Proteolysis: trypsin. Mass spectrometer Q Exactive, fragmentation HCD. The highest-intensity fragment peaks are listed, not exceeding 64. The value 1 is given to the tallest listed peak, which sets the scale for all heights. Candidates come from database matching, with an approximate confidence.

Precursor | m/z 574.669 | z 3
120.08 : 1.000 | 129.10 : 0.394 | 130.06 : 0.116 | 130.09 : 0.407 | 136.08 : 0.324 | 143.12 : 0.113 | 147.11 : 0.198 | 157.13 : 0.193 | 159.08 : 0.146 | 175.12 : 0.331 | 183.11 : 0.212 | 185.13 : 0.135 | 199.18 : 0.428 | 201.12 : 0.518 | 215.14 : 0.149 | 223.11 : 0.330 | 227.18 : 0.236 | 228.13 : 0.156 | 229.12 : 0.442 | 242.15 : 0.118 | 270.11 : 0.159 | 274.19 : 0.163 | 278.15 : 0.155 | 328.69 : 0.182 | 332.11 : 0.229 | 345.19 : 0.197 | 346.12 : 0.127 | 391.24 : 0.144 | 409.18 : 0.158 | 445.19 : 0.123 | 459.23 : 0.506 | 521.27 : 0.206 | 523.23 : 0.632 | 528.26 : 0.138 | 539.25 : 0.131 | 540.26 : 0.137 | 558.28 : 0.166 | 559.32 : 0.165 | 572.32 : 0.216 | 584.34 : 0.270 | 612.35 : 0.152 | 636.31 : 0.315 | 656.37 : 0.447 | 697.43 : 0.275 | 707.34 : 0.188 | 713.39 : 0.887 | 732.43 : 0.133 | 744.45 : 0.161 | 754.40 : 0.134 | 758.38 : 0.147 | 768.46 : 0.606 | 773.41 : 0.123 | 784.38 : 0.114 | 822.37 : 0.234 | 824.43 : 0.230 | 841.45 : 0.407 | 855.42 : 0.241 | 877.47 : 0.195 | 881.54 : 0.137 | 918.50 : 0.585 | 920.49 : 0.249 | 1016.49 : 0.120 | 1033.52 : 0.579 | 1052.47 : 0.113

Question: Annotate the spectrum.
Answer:
175.12,y1 +R
559.32,y5
656.37,y6 +P
328.69,y6++
713.39,y7 +G
841.45,y8 +Q
584.34,b6
697.43,b7 +L
768.46,b8 +A
881.54,b9 +L
824.43,y8-NH3

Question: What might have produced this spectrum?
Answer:
#1 KGDGILLALQGPEALAR - 99%

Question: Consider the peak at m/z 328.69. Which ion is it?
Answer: You are looking at y6++ at m/z 328.69, which corresponds to the last 6 residues (PEALAR), charge 2+.

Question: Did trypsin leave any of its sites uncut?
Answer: 1 found, after K1.

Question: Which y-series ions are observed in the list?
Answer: y1, y5, y6, y7 and y8.

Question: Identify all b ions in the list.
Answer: b6, b7, b8 and b9.